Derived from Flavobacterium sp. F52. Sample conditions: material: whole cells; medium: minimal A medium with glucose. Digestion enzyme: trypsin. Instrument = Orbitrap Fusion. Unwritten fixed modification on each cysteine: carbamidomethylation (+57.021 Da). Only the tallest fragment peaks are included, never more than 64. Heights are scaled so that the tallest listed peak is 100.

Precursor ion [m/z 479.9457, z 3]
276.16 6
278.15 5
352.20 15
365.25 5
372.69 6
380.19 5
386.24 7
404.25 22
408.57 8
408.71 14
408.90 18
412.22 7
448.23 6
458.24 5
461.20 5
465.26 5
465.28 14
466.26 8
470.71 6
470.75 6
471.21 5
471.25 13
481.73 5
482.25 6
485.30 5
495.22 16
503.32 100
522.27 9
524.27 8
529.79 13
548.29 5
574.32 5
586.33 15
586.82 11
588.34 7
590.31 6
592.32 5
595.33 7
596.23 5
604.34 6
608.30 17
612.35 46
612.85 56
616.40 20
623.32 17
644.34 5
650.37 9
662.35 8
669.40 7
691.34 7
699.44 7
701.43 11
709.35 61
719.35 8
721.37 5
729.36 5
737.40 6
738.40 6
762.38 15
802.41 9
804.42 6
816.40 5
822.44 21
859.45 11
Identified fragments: 404.25 [y(3)], 503.32 [y(4)], 616.40 [y(5)], 365.25 [y(6) 2+], 612.35 [y(10) 2+], 408.57 [y(10) 3+], 352.20 [b(3)], 465.28 [b(4)], 709.35 [b(6)], 822.44 [b(7)], 386.24 [y(3)-H2O], 485.30 [y(4)-H2O], 691.34 [b(6)-H2O], 804.42 [b(7)-H2O], 380.19 [int HLE], 471.25 [int LEDL], 495.22 [int HLED], 612.85 [y(10) 2+ 13C]
Candidate: TIHLEDLIVKEK
Certainty: near certain
PTMs: none
Explained intensity: 54%
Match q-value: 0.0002
Order taken from the database: T1-I2, E5-D6, K10-K12